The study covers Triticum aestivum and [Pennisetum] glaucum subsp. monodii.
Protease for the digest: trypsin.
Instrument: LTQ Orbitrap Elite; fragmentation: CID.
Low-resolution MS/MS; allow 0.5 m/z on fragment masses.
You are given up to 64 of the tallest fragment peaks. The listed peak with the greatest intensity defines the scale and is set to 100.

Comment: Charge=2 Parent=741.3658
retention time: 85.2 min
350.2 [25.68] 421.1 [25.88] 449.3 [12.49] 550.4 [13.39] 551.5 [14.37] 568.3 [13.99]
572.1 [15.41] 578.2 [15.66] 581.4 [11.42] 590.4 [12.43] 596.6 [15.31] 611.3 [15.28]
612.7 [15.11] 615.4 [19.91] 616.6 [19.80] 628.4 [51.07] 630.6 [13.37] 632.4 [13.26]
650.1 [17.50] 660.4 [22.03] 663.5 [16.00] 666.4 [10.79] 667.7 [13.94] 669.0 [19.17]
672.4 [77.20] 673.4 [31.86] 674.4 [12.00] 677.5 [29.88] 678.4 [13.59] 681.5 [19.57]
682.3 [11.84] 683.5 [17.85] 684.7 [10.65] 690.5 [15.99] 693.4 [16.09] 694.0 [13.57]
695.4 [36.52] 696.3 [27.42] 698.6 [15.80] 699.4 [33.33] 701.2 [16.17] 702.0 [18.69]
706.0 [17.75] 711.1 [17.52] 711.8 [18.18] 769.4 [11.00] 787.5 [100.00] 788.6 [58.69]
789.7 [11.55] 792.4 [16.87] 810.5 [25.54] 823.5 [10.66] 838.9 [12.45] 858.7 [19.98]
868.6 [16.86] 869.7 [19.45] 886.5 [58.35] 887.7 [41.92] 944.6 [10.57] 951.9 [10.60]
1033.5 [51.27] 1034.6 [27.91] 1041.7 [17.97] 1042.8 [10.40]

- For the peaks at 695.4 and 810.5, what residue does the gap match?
  Between the peaks lies a gap of 115.1, matching aspartate (D), for which the residue mass is 115.0.

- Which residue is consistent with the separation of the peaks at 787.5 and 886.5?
  The interval measures 99.0 and matches valine (V), residue mass 99.1.

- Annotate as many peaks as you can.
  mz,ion
350.2,b3
449.3,b4
568.3,a5
578.2,b5-18
615.4,y5
672.4,y6
673.4,y6 isotope
695.4,b6
787.5,y7
788.6,y7 isotope
792.4,b7-18
810.5,b7
886.5,y8
887.7,y8 isotope
1033.5,y9
1034.6,y9 isotope

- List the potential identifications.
  FSDVFVDGPTLER
Match probability: 0.99
Other possibilities: n/a